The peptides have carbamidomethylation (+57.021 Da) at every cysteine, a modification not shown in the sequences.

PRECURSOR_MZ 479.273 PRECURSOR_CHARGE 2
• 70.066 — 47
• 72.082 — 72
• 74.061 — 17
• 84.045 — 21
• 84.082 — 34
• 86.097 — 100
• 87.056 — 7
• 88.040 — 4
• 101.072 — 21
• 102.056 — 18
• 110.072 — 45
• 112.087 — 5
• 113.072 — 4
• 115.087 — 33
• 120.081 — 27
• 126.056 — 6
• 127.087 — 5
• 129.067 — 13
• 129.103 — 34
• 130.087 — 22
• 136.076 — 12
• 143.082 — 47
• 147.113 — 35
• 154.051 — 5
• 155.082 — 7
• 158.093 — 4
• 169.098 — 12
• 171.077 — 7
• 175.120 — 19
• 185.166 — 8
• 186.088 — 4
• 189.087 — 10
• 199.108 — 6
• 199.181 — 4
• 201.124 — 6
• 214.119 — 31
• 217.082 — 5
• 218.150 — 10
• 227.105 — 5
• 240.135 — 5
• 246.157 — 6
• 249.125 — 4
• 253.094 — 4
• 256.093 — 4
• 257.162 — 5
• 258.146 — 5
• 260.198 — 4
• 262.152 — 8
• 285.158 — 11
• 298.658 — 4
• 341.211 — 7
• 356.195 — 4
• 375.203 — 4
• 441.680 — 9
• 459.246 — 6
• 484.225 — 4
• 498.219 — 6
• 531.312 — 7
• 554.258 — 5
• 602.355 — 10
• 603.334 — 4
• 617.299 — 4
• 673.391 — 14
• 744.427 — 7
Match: AAAAAAALQ(deam)AK (95%)
PTMs: deamidation on Q9
Chemical formula: C41H72N12O14
Monoisotopic mass: 956.5291 Da
Intensity explained: 44%
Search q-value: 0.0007
Protein: Large ribosomal subunit protein uL4 (RPL4, P36578)
Precursor neutral mass: 956.531 Da
Order not shown by the fragments: A7-Q9
Labelled peaks: 147.113 is y1 +K; 218.150 is y2 +A; 531.312 is y5 +ALQ(deam); 602.355 is y6 +A; 673.391 is y7 +A; 744.427 is y8 +A; 143.082 is b2 +AA; 214.119 is b3 +A; 285.158 is b4 +A; 356.195 is b5 +A; 129.103 is y1-H2O; 130.087 is y1-NH3; 201.124 is y2-NH3; 115.087 is a2; 257.162 is a4; 84.082 is Imm-K-NH3; 86.097 is Imm-L/I

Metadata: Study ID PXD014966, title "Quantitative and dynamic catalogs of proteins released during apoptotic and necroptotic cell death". The biological material was derived from Homo sapiens. Conditions of this sample: time: 1 h; method: label-free. The enzyme used for digestion was trypsin. The fragmentation method was HCD.